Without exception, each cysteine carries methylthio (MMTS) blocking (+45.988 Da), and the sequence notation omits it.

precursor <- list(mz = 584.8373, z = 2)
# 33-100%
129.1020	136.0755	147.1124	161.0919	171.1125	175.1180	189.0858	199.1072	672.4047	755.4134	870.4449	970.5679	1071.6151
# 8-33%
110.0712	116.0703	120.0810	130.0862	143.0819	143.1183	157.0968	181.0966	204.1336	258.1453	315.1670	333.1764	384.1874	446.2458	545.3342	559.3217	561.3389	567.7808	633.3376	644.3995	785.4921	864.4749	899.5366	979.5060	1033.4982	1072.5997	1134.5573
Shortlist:
- PTANIILNGQK (prob. 0.99)
Mods: none; Monoisotopic mass: 1167.6612 Da; Precursor error: -1.0 ppm; Matched intensity: 44%; Taxon: Homo sapiens
Marked peaks: 129.1020 -> y1-H2O; 130.0862 -> y1-NH3; 147.1124 -> y1; 171.1125 -> a2; 181.0966 -> b2-H2O; 199.1072 -> b2; 258.1453 -> y2-NH3; 315.1670 -> y3-NH3; 384.1874 -> b4; 559.3217 -> y5; 672.4047 -> y6; 785.4921 -> y7; 899.5366 -> y8; 970.5679 -> y9; 1071.6151 -> y10

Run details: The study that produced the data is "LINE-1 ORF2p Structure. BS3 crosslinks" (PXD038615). The sample was taken from Homo sapiens. Recorded for this sample: material: purified full-length ORF2p protein; treatment: BS3 cross-linker. Protease: trypsin. Measured on Orbitrap Exploris 480 (HCD).